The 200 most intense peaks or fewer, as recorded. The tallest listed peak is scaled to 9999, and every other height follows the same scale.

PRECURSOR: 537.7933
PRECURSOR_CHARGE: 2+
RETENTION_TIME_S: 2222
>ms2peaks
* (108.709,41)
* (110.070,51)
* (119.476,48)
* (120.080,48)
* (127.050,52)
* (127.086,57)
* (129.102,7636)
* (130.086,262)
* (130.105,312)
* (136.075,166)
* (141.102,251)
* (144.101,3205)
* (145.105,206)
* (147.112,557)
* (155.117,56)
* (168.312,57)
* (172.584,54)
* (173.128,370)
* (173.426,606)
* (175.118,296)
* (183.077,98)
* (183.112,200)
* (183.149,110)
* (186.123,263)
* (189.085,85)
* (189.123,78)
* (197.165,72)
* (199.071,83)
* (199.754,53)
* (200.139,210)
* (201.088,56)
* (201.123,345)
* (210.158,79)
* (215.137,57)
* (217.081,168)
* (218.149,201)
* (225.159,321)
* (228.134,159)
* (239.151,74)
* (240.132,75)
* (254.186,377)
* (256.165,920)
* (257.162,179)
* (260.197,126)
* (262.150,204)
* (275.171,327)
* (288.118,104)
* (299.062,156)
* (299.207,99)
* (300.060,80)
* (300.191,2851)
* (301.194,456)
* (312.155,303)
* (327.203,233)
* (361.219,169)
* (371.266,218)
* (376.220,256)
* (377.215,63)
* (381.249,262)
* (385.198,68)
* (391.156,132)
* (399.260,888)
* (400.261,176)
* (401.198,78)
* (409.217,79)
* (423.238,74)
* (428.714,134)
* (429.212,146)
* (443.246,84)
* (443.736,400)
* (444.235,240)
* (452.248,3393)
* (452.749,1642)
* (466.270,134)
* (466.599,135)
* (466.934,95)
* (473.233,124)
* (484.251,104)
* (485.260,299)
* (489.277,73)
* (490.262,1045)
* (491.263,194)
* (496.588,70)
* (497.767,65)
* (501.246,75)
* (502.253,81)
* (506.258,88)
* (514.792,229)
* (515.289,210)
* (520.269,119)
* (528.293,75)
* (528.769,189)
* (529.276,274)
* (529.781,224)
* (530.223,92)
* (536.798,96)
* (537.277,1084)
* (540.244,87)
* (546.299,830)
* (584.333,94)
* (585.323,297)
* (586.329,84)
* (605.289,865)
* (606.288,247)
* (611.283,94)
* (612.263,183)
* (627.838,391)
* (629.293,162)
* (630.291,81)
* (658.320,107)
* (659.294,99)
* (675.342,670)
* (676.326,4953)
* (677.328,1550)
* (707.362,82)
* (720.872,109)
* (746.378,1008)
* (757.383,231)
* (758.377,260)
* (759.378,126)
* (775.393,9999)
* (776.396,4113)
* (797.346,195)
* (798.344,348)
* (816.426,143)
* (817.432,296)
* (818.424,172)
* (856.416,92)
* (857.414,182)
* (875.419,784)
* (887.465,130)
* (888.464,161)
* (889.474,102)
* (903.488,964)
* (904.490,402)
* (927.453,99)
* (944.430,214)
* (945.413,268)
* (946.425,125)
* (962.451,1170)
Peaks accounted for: none
Hits: not identified
Precursor neutral mass: 1073.572 Da

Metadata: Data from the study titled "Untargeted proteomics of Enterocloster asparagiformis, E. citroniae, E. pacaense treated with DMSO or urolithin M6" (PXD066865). Experimental condition: material: cell lysate; treatment: vehicle (DMSO); time: 4 h. Peptides were produced with trypsin as the protease. Spectra were acquired on Orbitrap Fusion.